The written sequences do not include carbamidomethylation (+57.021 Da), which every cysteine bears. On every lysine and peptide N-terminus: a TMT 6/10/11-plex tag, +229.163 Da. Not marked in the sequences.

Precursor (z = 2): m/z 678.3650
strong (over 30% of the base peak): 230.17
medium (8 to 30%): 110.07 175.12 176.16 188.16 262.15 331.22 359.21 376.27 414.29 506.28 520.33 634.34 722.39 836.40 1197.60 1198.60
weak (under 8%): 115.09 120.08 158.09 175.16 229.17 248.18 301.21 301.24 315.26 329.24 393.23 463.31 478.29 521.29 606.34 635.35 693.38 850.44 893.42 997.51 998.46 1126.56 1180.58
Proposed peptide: EFQSDGSK
Posterior probability: 99%
PTMs: only the fixed ones
Chemical formula: C53[13C]8H96N12[15N]2O20
Calculated monoisotopic mass: 1354.7134 Da
Mass error: +1.5 ppm
Explained intensity: 63%
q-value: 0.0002
Order not fixed by the main ion series: none
Peak labels: 230.17 intact tag, 359.21 b1, 520.33 y3, 836.40 b5, 331.22 a1, 376.27 y1, 506.28 b2, 722.39 y5, 634.34 b3, 478.29 a2, 606.34 a3, 997.51 y7, 120.08 immonium F, 635.35 y4, 893.42 b6, 463.31 y2, 850.44 y6

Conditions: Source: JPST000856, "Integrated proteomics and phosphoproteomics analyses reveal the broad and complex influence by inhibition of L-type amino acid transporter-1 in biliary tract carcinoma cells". Sample organism: Homo sapiens. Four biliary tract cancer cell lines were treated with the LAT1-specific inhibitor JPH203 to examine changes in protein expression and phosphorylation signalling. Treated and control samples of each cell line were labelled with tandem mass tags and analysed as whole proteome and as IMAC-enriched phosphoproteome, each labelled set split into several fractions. Recorded for this sample: strain: KKU-213; material: biliary tract cancer cells; extract: whole proteome. Protease used: trypsin. For these measurements the instrument was Q Exactive.